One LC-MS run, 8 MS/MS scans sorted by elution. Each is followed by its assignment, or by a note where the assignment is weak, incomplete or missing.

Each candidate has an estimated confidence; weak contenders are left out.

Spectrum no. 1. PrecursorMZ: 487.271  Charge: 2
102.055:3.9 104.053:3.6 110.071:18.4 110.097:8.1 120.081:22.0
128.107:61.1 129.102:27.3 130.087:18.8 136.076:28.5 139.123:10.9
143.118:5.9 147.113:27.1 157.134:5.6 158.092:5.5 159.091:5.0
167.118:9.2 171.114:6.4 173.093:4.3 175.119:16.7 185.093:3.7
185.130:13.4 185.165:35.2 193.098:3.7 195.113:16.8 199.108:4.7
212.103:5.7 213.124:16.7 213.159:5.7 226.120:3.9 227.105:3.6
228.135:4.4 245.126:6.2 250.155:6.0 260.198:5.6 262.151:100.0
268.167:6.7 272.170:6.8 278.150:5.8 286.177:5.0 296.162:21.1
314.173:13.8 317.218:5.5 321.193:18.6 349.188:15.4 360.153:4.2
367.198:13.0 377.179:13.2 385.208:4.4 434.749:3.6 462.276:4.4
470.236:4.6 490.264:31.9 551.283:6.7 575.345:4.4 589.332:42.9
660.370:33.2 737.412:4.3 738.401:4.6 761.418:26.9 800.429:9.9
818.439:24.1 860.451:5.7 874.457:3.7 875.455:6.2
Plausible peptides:
#1 (ac)-LGTAVLDSR: 0.90
Mods: acetylation on the N-terminus; Species: Bombyx mori
Marked peaks: 262.151: y(2), 128.107: a(1), 589.332: y(5), 185.165: VL-CO internal, 660.370: y(6), 490.264: y(4), 761.418: y(7), 818.439: y(8), 296.162: b(3)-H2O, 195.113: b(2)-H2O, 175.119: y(1), 213.124: b(2), 314.173: b(3), 185.130: a(2), 377.179: y(3), 367.198: b(4)-H2O, 800.429: y(8)-H2O, 171.114: AV internal, 245.126: y(2)-NH3, 143.118: AV-CO internal, 213.159: VL internal, 158.092: y(1)-NH3, 286.177: a(3), 385.208: b(4), 173.093: TA internal, 360.153: y(3)-NH3

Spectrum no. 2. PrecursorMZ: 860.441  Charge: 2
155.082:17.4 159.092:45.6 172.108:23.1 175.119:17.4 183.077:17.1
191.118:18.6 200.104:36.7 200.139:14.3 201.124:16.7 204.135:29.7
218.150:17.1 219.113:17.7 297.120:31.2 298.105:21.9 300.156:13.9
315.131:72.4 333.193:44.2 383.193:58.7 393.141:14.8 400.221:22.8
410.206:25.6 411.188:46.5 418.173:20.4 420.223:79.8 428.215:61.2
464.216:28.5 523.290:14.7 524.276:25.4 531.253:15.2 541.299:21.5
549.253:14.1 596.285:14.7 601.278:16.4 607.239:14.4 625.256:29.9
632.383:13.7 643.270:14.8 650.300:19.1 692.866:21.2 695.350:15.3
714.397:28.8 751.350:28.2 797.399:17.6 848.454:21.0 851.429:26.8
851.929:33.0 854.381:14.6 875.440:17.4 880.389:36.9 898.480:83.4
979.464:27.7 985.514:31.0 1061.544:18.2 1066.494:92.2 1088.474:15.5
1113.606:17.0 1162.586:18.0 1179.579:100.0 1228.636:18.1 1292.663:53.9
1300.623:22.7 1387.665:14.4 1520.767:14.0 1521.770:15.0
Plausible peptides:
#1 QADIILSVETTESN(deam)AK: 0.95
Mods: deamidation on N14
Marked peaks: 1179.579: y(11), 1066.494: y(10), 315.131: b(3), 428.215: b(4), 1292.663: y(12), 411.188: b(4)-NH3, 880.389: y(8), 200.104: b(2), 851.929: prec-NH3^2+, 297.120: b(3)-H2O, 751.350: y(7), 979.464: y(9), 851.429: prec-H2O^2+, 410.206: b(4)-H2O, 524.276: b(5)-NH3, 172.108: a(2), 400.221: a(4), 298.105: b(3)-NH3, 541.299: b(5), 650.300: y(6), 218.150: y(2), 183.077: b(2)-NH3, 201.124: y(2)-NH3, 1521.770: y(14) iso1, 523.290: b(5)-H2O, 200.139: y(2)-H2O, 549.253: y(5), 1520.767: y(14), 300.156: ADI internal

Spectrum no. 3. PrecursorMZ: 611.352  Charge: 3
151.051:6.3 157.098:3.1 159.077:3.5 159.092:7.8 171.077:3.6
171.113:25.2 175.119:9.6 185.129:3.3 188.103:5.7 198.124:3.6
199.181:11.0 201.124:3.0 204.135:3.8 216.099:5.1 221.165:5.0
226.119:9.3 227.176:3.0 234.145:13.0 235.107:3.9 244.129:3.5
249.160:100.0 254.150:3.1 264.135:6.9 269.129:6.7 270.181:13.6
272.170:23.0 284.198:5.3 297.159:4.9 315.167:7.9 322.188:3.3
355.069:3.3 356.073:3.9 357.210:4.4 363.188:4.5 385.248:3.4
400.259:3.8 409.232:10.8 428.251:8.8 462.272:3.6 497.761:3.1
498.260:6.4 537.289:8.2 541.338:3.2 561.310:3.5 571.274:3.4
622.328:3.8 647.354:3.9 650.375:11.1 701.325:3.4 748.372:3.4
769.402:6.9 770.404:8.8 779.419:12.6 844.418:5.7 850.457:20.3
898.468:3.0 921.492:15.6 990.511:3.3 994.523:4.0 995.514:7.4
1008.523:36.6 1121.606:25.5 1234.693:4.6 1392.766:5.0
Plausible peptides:
#1 AVLK(fo)SAILSAAELQHPR: 0.90
Mods: formylation on K4
Marked peaks: 1008.523: y(9), 1121.606: y(10), 171.113: b(2), 272.170: y(2), 850.457: y(7), 921.492: y(8), 779.419: y(6), 650.375: y(5), 409.232: y(3), 175.119: y(1), 428.251: LK(fo)SA internal, 537.289: y(4), 315.167: K(fo)SA internal, 284.198: b(3), 1392.766: y(13), 297.159: K(fo)SA-H2O internal, 1234.693: y(11), 561.310: y(10)^2+, 385.248: SAIL internal, 990.511: y(9)-H2O

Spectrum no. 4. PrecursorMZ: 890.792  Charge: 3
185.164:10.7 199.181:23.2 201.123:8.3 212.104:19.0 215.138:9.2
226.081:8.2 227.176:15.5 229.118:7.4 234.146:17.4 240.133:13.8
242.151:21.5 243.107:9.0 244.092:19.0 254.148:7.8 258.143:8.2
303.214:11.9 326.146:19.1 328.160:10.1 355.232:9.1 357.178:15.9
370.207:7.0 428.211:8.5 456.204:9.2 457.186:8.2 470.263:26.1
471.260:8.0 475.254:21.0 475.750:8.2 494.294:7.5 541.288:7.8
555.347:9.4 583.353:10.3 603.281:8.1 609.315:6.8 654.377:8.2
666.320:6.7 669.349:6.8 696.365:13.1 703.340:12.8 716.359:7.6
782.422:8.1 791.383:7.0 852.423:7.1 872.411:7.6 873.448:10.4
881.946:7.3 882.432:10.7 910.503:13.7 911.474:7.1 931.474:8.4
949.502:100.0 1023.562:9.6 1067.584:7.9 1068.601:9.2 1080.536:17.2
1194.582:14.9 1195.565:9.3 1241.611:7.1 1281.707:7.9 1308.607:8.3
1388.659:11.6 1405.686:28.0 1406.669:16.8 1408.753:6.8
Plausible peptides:
#1 ILQDIAQQLQNPNNMPK(fo)SDFLSK: 0.90
Mods: formylation on K17
Marked peaks: 949.502: y(8), 1405.686: y(12), 470.263: b(4), 199.181: a(2), 242.151: LQ internal, 475.254: y(8)^2+, 326.146: NPN internal, 212.104: NP internal, 244.092: QD internal, 234.146: y(2), 1080.536: y(9), 357.178: LQD internal, 227.176: b(2), 1194.582: y(10), 910.503: b(8), 696.365: y(6), 703.340: y(12)^2+, 1388.659: y(12)-NH3, 583.353: b(5), 328.160: AQQ internal, 355.232: b(3), 931.474: y(8)-H2O, 1308.607: y(11), 201.123: LS internal, 457.186: PNNM internal, 654.377: b(6), 603.281: PK(fo)SDF internal, 254.148: PK(fo) internal, 716.359: PK(fo)SDFL internal, 872.411: y(15)-NH3^2+, 494.294: y(4), 229.118: DI internal, 370.207: QQL internal, 609.315: y(5)

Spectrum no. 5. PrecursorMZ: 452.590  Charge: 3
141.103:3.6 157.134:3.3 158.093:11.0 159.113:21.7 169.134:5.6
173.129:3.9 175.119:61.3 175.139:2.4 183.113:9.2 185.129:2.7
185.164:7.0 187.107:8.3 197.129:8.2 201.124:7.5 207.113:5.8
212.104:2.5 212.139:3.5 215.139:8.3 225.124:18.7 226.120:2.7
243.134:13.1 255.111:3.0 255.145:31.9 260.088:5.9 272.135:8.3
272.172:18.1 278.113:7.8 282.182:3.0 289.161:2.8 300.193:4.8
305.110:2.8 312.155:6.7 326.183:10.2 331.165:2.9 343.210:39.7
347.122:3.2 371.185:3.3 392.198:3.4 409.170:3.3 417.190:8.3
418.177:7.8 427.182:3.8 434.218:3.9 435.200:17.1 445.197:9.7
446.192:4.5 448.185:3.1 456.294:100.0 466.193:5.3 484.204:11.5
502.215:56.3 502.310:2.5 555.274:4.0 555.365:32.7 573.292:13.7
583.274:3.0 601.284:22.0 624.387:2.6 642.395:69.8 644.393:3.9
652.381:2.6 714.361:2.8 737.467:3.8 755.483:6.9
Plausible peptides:
#1 (ac)-LSSDGVLSVIAPR: 0.90
Mods: acetylation on the N-terminus; Species: Bombyx mori
Marked peaks: 456.294: y(4), 642.395: y(6), 175.119: y(1), 502.215: b(5), 343.210: y(3), 555.365: y(5), 255.145: y(2)-NH3, 601.284: b(6), 159.113: SV-CO internal, 225.124: b(2)-H2O, 272.172: y(2), 573.292: a(6), 243.134: b(2), 484.204: b(5)-H2O, 158.093: y(1)-NH3, 326.183: y(3)-NH3, 445.197: b(4), 183.113: LS-H2O internal, 187.107: SV internal, 215.139: a(2), 201.124: LS internal, 755.483: y(7), 312.155: b(3)-H2O, 260.088: SDG internal, 300.193: VLS internal, 173.129: LS-CO internal, 427.182: b(4)-H2O, 737.467: y(7)-H2O, 157.134: IA-CO internal, 347.122: SSDG internal, 282.182: IAP internal, 583.274: b(6)-H2O, 714.361: b(7), 185.129: IA internal, 624.387: y(6)-H2O

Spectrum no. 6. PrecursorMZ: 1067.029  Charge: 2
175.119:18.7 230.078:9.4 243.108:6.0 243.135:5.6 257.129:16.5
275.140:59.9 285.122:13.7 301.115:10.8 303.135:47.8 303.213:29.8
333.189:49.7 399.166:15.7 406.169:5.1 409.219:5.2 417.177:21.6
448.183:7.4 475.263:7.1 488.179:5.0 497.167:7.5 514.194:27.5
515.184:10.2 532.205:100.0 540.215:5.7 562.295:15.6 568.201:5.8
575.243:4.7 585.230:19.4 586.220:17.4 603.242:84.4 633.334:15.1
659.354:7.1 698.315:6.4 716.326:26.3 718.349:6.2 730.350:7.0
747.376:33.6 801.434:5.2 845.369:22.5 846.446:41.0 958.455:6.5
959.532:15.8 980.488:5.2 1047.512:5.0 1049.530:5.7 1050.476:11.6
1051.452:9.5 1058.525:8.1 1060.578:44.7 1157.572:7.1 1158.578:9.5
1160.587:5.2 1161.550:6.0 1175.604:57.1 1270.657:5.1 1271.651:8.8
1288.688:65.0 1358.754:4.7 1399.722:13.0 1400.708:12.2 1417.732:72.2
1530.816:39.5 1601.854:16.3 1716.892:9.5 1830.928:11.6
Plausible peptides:
#1 (+26)-EFNDALELDTIVNASGDRK: 0.80
Marked peaks: 532.205: b(4), 603.242: b(5), 1417.732: y(13), 1288.688: y(12), 275.140: a(2), 1175.604: y(11), 303.135: b(2), 1060.578: y(10), 846.446: y(8), 1530.816: y(14), 747.376: y(7), 303.213: y(2), 514.194: b(4)-H2O, 716.326: b(6), 845.369: b(7), 417.177: b(3), 585.230: b(5)-H2O, 586.220: b(5)-NH3, 1601.854: y(15), 959.532: y(9), 399.166: b(3)-H2O, 562.295: y(5), 633.334: y(6), 285.122: b(2)-H2O, 1399.722: y(13)-H2O, 1400.708: y(13)-NH3, 1830.928: y(17), 301.115: NDA internal, 515.184: b(4)-NH3, 1158.578: y(11)-NH3, 1716.892: y(16), 230.078: ND internal, 1271.651: y(12)-NH3, 1058.525: prec-NH3^2+, 448.183: FNDA internal, 475.263: y(4), 730.350: y(7)-NH3, 958.455: b(8), 698.315: b(6)-H2O, 243.135: LE internal, 801.434: y(15)^2+, 980.488: y(18)-H2O^2+, 575.243: a(5)

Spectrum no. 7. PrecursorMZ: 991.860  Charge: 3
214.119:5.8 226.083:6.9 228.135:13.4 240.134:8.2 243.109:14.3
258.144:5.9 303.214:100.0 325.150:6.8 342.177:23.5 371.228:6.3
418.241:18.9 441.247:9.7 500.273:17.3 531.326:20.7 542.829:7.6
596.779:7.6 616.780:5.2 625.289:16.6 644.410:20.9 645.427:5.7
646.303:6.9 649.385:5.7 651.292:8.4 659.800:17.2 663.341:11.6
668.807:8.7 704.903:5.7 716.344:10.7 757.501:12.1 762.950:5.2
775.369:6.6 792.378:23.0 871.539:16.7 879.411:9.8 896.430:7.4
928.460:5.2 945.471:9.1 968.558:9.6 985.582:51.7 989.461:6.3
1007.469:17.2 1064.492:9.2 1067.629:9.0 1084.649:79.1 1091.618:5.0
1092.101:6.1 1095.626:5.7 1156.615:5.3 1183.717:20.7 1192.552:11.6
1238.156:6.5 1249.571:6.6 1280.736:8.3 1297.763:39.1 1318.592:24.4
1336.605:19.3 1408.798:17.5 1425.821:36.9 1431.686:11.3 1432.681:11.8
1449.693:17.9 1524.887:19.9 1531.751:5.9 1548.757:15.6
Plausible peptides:
#1 (ac)-KSLEYESQGQGSIVQNVVNNLIIDKR: 0.90
Mods: acetylation on the N-terminus
Marked peaks: 303.214: y(2), 1084.649: y(9), 985.582: y(8), 1297.763: y(11), 1425.821: y(12), 1318.592: b(12)-H2O, 342.177: VQN internal, 792.378: b(6), 644.410: y(5), 531.326: y(4), 1183.717: y(10), 1524.887: y(13), 1336.605: b(12), 418.241: y(3), 1449.693: b(13), 1408.798: y(12)-NH3, 500.273: b(4), 1007.469: b(8), 659.800: b(12)-H2O^2+, 871.539: y(7), 625.289: b(11)^2+, 1548.757: b(14), 243.109: QN internal, 228.135: VQ internal, 757.501: y(6), 1432.681: b(13)-H2O iso1, 1192.552: b(10), 663.341: b(5), 1431.686: b(13)-H2O, 716.344: b(13)-H2O^2+, 879.411: b(7), 441.247: VQNV internal, 968.558: y(8)-NH3, 1064.492: b(9), 945.471: b(17)^2+, 1067.629: y(9)-NH3, 668.807: b(12)^2+, 1280.736: y(11)-NH3, 240.134: b(2)-H2O, 542.829: y(9)^2+, 596.779: b(10)^2+, 1249.571: b(11), 989.461: b(8)-H2O, 371.228: b(3), 258.144: b(2), 214.119: NV internal, 704.903: y(12)-NH3^2+, 649.385: y(11)^2+, 762.950: y(13)^2+, 616.780: b(11)-NH3^2+

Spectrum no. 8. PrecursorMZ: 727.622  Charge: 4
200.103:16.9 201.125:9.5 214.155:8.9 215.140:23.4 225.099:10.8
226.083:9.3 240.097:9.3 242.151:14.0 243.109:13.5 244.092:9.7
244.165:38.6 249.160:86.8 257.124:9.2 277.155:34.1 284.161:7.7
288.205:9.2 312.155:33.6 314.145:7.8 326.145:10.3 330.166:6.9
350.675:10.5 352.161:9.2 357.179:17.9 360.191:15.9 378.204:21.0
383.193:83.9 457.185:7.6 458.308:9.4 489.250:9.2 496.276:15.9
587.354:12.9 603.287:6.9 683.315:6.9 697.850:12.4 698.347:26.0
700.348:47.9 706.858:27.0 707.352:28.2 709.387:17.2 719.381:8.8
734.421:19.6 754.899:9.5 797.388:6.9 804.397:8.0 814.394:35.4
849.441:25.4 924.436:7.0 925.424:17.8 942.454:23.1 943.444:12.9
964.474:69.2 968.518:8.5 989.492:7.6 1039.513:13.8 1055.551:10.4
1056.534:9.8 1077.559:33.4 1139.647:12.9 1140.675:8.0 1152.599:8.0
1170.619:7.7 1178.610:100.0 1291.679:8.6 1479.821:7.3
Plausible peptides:
#1 QNAMNAQK(cam)ILQDIAQQLQNPNNMPK: 0.60
#2 QNAM(cam)NAQKILQDIAQQLQNPNNMPK: 0.05
Localization is not certain.
Marked peaks for the first candidate: 700.348: y(6), 244.165: y(2), 814.394: y(7), 706.858: b(12)^2+, 698.347: b(12)-NH3^2+, 942.454: y(8), 357.179: LQD internal, 925.424: b(8)-H2O, 1039.513: b(9)-NH3, 243.109: b(2), 943.444: b(8), 697.850: b(12)-H2O^2+, 225.099: b(2)-H2O, 350.675: y(6)^2+, 1055.551: y(9), 326.145: NPN internal, 1056.534: b(9), 226.083: b(2)-NH3, 489.250: y(4), 1152.599: b(10)-NH3, 314.145: b(3), 457.185: PNNM internal, 603.287: y(5), 797.388: y(14)-NH3^2+, 683.315: y(6)-NH3

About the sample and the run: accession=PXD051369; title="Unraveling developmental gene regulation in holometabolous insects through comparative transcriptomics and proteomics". The material is from Bombyx mori. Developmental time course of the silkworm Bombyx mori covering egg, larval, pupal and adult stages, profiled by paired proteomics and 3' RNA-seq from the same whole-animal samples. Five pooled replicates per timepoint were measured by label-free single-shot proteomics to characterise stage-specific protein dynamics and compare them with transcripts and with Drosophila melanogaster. The sample: material: whole animal; time: egg, freshly laid (white); stage: egg. enzyme=trypsin. Spectra from Orbitrap Exploris 480, fragmentation method HCD.